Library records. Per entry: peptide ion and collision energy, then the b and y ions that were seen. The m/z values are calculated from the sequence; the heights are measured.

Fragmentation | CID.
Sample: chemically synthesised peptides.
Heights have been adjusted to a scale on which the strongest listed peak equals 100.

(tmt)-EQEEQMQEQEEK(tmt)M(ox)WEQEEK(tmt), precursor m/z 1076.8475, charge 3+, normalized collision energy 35
m/z:376.276 int:33 ann:y1
m/z:505.318 int:67 ann:y2
m/z:616.314 int:33 ann:b3
m/z:745.357 int:67 ann:b4
m/z:762.419 int:67 ann:y4
m/z:791.421 int:33 ann:y8(2+)
m/z:855.942 int:67 ann:y9(2+)
m/z:873.415 int:67 ann:b5
m/z:891.462 int:33 ann:y5
m/z:1002.983 int:100 ann:b12(2+)
m/z:1004.456 int:67 ann:b6
m/z:1234.062 int:33 ann:b15(2+)
m/z:1261.557 int:67 ann:b8
m/z:1298.091 int:33 ann:b16(2+)
m/z:1362.612 int:33 ann:b17(2+)
m/z:1427.133 int:100 ann:b18(2+)
m/z:1518.658 int:33 ann:b10
m/z:1647.701 int:33 ann:b11

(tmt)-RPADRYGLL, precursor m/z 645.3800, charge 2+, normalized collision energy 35
m/z:311.190 int:2 ann:y5(2+)
m/z:335.198 int:5 ann:b4(2+)
m/z:368.703 int:5 ann:y6(2+)
m/z:386.271 int:36 ann:b1
m/z:404.222 int:4 ann:y7(2+)
m/z:413.248 int:10 ann:b5(2+)
m/z:452.748 int:1 ann:y8(2+)
m/z:465.271 int:2 ann:y4
m/z:483.324 int:1 ann:b2
m/z:494.780 int:2 ann:b6(2+)
m/z:523.291 int:13 ann:b7(2+)
m/z:554.361 int:3 ann:b3
m/z:579.833 int:46 ann:b8(2+)
m/z:621.372 int:100 ann:y5
m/z:669.388 int:79 ann:b4
m/z:736.399 int:3 ann:y6
m/z:825.489 int:1 ann:b5
m/z:904.489 int:86 ann:y8

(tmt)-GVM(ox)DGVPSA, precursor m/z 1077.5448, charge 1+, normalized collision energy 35
m/z:386.260 int:3 ann:b2
m/z:533.295 int:2 ann:b3
m/z:648.322 int:28 ann:b4
m/z:705.344 int:11 ann:b5
m/z:804.412 int:100 ann:b6
m/z:901.465 int:2 ann:b7
m/z:988.497 int:8 ann:b8

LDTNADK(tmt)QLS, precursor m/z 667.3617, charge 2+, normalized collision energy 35
m/z:330.166 int:2 ann:b3
m/z:347.193 int:2 ann:y3
m/z:444.209 int:3 ann:b4
m/z:494.269 int:2 ann:b7(2+)
m/z:502.782 int:4 ann:y7(2+)
m/z:515.246 int:5 ann:b5
m/z:553.306 int:13 ann:y8(2+)
m/z:558.298 int:26 ann:b8(2+)
m/z:610.820 int:2 ann:y9(2+)
m/z:614.840 int:100 ann:b9(2+)
m/z:630.273 int:5 ann:b6
m/z:704.450 int:8 ann:y4
m/z:819.477 int:15 ann:y5
m/z:890.514 int:6 ann:y6
m/z:987.531 int:11 ann:b7
m/z:1004.557 int:3 ann:y7
m/z:1115.589 int:3 ann:b8

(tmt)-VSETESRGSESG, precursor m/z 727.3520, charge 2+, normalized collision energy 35
m/z:292.114 int:1 ann:y3
m/z:329.239 int:20 ann:b1
m/z:404.675 int:1 ann:y8(2+)
m/z:416.271 int:8 ann:b2
m/z:436.167 int:2 ann:y5
m/z:509.772 int:25 ann:b7(2+)
m/z:538.283 int:5 ann:b8(2+)
m/z:545.313 int:23 ann:b3
m/z:563.236 int:3 ann:y11(2+)
m/z:581.799 int:12 ann:b9(2+)
m/z:592.269 int:3 ann:y6
m/z:646.361 int:87 ann:b4
m/z:679.301 int:100 ann:y7
m/z:689.836 int:24 ann:b11(2+)
m/z:775.404 int:73 ann:b5
m/z:808.343 int:6 ann:y8
m/z:862.436 int:13 ann:b6
m/z:909.391 int:26 ann:y9
m/z:1018.537 int:2 ann:b7
m/z:1038.433 int:7 ann:y10
m/z:1125.465 int:51 ann:y11

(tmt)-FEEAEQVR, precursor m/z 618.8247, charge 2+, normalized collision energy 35
m/z:175.119 int:4 ann:y1
m/z:274.187 int:4 ann:y2
m/z:377.239 int:19 ann:b1
m/z:402.246 int:42 ann:y3
m/z:430.709 int:1 ann:y7(2+)
m/z:506.281 int:52 ann:b2
m/z:531.289 int:12 ann:y4
m/z:602.326 int:87 ann:y5
m/z:635.324 int:76 ann:b3
m/z:706.361 int:65 ann:b4
m/z:731.368 int:54 ann:y6
m/z:835.404 int:100 ann:b5
m/z:860.411 int:47 ann:y7
m/z:963.462 int:88 ann:b6
m/z:1062.531 int:42 ann:b7